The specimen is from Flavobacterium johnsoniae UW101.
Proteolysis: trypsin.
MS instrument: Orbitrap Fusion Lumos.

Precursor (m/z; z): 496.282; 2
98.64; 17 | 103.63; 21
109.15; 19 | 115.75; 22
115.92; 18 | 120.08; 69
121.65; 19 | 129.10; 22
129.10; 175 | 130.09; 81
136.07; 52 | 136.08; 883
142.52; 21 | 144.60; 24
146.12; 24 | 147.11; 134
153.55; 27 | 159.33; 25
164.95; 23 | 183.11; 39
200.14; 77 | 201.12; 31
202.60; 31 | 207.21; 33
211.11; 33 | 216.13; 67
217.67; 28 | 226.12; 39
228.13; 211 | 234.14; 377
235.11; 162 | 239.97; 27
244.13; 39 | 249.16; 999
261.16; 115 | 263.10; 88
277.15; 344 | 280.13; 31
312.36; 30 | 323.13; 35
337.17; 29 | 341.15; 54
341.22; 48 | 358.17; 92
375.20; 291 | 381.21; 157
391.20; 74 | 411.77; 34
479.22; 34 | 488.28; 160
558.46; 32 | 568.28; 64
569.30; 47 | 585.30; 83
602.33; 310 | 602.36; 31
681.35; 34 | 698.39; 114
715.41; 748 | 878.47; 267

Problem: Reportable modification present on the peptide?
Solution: No modification to report.

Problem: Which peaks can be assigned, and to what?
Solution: 147.11 y1, 261.16 y2, 375.20 y3, 488.28 y4, 602.33 y5, 715.41 y6, 878.47 y7, 277.15 b2, 129.10 y1-H2O, 130.09 y1-NH3, 244.13 y2-NH3, 358.17 y3-NH3, 585.30 y5-NH3, 698.39 y6-NH3, 249.16 a2, 200.14 internal LN-CO, 228.13 internal LN, 341.22 internal LNI, 391.20 internal YLN, 136.08 Imm-Y

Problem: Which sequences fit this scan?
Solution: LYLNINNK
Estimated probability: 99%
Could also be: none in contention